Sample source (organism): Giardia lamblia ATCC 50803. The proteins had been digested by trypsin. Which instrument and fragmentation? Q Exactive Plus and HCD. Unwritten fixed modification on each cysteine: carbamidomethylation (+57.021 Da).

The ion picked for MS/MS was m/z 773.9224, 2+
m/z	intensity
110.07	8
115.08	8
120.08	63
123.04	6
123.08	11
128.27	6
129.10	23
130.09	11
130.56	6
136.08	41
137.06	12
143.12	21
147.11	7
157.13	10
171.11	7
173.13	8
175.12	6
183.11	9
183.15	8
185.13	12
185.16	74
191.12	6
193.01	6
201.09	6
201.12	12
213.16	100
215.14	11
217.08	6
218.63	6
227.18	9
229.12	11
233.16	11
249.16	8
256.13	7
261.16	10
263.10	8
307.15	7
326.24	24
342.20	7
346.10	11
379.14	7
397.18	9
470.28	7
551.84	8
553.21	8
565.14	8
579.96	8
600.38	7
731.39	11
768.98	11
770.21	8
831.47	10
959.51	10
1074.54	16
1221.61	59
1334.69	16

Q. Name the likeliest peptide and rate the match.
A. VLIFDEVDNLLEK
Match confidence: 99%

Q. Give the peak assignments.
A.
* 213.16 = b(2)
* 185.16 = a(2)
* 120.08 = immonium F
* 1221.61 = y(10)
* 326.24 = b(3)
* 129.10 = y(1)-H2O
* 1074.54 = y(9)
* 1334.69 = y(11)
* 201.12 = internal-EV-CO
* 731.39 = y(6)
* 229.12 = internal-EV
* 233.16 = internal-IF-CO
* 130.09 = y(1)-NH3
* 261.16 = internal-IF
* 959.51 = y(8)
* 227.18 = internal-LI
* 263.10 = internal-FD
* 147.11 = y(1)

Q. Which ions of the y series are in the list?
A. y1, y6, y8, y9, y10 and y11.

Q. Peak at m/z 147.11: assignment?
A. The annotation at m/z 147.11 is y(1), which stands for the last residue (K), charge 1+.

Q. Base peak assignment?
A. m/z 213.16: b(2), the first 2 residues (VL), charge 1+.

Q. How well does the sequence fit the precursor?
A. With a calculated m/z of 773.9218, the error comes to +0.8 ppm.